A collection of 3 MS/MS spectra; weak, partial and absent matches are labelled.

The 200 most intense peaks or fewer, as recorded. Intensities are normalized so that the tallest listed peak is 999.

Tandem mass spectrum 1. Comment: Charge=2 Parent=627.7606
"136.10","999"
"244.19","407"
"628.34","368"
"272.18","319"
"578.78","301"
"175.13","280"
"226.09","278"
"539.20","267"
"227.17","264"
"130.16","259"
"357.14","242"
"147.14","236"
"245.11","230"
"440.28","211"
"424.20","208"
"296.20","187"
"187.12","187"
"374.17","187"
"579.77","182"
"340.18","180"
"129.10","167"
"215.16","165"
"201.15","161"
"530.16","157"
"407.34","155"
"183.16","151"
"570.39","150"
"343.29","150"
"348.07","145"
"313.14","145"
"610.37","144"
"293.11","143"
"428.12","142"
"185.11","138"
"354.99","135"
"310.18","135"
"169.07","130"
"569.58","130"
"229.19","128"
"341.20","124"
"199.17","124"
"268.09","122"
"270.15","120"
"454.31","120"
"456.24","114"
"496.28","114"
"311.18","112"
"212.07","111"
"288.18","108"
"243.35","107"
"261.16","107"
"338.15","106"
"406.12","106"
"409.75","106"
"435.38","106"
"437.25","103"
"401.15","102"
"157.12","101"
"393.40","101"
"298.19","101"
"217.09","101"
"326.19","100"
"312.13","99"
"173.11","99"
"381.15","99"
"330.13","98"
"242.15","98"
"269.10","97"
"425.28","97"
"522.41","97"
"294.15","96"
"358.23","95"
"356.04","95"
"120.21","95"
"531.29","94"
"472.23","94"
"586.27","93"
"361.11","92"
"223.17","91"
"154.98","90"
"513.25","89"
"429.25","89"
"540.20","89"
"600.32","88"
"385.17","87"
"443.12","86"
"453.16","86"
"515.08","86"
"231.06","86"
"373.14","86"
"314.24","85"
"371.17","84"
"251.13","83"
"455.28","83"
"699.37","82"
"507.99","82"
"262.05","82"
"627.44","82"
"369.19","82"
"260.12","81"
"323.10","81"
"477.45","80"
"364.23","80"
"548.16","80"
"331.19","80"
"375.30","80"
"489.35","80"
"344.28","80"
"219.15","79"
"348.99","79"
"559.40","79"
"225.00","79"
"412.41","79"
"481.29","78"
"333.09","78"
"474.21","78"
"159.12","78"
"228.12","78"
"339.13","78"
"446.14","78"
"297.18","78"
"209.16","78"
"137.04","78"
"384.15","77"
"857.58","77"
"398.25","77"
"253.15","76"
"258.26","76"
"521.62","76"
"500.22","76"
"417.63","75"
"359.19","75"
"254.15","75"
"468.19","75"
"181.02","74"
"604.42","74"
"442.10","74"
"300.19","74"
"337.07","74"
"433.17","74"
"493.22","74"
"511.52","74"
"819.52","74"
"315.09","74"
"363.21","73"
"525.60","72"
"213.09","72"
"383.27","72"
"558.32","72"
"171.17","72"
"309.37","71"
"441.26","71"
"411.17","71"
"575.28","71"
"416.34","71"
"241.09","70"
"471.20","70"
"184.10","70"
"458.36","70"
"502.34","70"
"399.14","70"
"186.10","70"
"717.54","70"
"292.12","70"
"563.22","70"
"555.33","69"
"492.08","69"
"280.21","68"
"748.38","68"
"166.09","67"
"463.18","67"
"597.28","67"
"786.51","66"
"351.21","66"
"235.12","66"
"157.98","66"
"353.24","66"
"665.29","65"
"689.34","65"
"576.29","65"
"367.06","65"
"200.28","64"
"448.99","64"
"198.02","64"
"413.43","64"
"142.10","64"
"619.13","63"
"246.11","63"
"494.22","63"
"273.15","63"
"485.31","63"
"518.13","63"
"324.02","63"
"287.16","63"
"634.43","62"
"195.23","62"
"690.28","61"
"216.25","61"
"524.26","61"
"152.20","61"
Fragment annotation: 244.19 b_2, 175.13 y_1, 226.09 b_2-H2O, 357.14 b_3, 340.18 b_3-NH3, 496.28 y_4-H3PO4
Match: KDIM(+15.99)RS(+79.97)T(+79.97)AR at M+1 0.99

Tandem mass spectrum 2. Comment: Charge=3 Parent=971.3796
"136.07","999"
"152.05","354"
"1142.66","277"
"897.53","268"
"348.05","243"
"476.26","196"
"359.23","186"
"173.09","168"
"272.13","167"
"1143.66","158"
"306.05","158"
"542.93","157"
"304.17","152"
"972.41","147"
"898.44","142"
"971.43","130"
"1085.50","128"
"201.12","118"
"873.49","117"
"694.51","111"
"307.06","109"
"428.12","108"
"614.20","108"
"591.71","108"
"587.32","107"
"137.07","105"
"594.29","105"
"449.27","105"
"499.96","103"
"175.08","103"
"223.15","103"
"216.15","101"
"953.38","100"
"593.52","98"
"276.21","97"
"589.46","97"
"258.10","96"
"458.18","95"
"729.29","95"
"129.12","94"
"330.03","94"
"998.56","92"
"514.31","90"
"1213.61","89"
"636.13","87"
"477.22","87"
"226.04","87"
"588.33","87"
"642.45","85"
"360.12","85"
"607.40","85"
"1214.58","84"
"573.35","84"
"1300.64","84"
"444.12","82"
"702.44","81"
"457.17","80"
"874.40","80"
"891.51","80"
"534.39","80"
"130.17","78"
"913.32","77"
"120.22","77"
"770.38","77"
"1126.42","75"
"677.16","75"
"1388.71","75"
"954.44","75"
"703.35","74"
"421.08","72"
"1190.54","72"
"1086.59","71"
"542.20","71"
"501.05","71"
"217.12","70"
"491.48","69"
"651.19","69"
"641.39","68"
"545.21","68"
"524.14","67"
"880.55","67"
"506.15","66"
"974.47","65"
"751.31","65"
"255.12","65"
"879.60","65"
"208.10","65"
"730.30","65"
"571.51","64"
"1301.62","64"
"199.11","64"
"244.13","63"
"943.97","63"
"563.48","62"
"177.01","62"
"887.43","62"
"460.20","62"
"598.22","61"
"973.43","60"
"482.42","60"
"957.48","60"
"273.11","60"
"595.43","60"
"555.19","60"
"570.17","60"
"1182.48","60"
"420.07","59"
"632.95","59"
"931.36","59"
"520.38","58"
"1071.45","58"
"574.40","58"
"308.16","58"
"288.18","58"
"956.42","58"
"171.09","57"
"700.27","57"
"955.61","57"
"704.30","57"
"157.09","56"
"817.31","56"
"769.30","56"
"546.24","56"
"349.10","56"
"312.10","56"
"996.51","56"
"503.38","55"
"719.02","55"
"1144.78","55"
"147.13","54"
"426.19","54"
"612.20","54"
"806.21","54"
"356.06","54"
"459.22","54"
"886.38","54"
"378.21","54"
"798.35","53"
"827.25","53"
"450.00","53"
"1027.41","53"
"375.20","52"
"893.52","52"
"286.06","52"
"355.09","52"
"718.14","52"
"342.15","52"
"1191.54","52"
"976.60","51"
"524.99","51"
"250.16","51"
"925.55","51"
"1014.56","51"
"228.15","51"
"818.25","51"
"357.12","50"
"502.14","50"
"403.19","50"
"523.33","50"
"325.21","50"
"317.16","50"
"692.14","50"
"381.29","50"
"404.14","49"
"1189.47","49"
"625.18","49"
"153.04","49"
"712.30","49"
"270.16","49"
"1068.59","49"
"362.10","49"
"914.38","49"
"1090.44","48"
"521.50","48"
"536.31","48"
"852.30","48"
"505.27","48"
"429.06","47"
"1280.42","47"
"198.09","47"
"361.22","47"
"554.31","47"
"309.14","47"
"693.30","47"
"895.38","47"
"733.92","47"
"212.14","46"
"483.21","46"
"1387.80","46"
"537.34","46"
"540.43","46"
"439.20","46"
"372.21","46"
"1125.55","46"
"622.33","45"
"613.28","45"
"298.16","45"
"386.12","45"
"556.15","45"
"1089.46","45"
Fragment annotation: 1142.66 y_11, 897.53 y_8, 476.26 y_4 or b_4, 1143.66 y_11 13C, 304.17 b_2, 898.44 y_8 13C, 1085.50 y_10, 694.51 y_14 2+, 449.27 y_8 2+, 499.96 y_9 2+, 276.21 y_2, 458.18 b_4-H2O or y_4-H2O, 729.29 y_6, 129.12 a_1 or y_1-H2O, 998.56 y_9, 1213.61 y_12, 607.40 y_12 2+, 1214.58 y_12 13C, 573.35 y_5, 1300.64 y_13, 545.21 b_5-H3PO4, 1301.62 y_13 13C, 147.13 y_1, 827.25 b_7-H3PO4, 375.20 y_3, 712.30 b_6-H3PO4, 1387.80 y_14
Match: RFGDS(+79.97)S(+79.97)DS(+79.97)DNGFSSAGSTPARPTVEK 0.35; else RFGDSS(+79.97)DS(+79.97)DNGFS(+79.97)SAGSTPARPTVEK 0.25; else RFGDS(+79.97)SDS(+79.97)DNGFS(+79.97)SAGSTPARPTVEK 0.15; else RFGDSS(+79.97)DS(+79.97)DNGFSS(+79.97)AGSTPARPTVEK 0.05
Organism: Mus musculus

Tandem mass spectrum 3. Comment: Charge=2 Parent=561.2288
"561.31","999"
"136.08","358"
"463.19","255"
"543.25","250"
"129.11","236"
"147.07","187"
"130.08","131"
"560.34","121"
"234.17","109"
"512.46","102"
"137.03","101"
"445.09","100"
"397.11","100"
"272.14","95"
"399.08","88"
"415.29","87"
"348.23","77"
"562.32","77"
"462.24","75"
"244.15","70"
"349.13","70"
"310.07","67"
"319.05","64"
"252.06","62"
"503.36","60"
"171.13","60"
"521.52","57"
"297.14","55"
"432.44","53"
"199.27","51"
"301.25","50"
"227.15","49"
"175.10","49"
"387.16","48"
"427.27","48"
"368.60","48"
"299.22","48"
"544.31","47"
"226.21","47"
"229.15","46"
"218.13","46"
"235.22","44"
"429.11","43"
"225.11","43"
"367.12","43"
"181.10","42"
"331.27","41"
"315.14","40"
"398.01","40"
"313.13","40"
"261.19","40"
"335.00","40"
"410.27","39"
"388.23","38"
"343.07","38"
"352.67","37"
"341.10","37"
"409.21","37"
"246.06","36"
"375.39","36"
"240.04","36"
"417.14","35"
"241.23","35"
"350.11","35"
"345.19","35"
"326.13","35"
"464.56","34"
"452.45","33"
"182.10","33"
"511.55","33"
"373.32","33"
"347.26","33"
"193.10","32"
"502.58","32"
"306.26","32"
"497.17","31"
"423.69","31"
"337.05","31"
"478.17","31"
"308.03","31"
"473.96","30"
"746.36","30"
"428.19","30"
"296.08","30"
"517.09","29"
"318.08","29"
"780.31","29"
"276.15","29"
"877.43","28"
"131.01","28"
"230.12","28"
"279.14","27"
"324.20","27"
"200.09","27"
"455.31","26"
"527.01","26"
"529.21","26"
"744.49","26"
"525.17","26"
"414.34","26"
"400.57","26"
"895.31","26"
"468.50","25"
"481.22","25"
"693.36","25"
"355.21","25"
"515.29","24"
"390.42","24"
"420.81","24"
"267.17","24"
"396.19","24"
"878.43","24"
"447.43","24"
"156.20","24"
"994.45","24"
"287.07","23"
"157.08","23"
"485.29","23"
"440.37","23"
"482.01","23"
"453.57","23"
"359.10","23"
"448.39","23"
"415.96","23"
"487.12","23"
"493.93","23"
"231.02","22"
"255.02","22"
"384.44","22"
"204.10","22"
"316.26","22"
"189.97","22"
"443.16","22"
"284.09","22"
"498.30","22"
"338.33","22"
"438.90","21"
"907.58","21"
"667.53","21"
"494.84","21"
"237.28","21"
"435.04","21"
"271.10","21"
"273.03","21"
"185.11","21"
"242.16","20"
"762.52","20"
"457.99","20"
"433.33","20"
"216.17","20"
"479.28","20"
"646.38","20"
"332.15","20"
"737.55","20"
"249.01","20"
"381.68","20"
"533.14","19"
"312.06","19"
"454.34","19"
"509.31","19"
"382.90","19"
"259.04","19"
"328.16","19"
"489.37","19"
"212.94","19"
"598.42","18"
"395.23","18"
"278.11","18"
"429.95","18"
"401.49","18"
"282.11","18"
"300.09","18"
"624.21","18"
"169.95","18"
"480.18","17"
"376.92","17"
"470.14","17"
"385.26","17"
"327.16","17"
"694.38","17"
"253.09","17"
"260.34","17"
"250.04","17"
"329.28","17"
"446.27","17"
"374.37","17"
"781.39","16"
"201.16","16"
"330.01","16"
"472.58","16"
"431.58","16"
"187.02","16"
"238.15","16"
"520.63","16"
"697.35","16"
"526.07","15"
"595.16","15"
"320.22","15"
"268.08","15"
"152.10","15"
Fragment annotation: 136.08 imm. Y, 129.11 y_1-H2O, 147.07 y_1, 244.15 b_2, 310.07 y_2, 227.15 b_2-NH3, 226.21 b_2-H2O, 367.12 y_3, 331.27 b_3, 313.13 b_3-H2O, 780.31 y_7-H3PO4, 877.43 b_8-H3PO4, 895.31 y_8-H3PO4, 693.36 y_6-H3PO4, 781.39 y_7-H3PO4 13C
Match: KDSS(+79.97)QEGYK 0.75; else KDS(+79.97)SQEGYK 0.25
Organism: Mus musculus

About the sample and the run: The origin of the sample is Mus musculus. MS/MS acquired on Orbitrap Fusion Lumos. Fragments were measured at unit resolution, so match them within 0.5 m/z.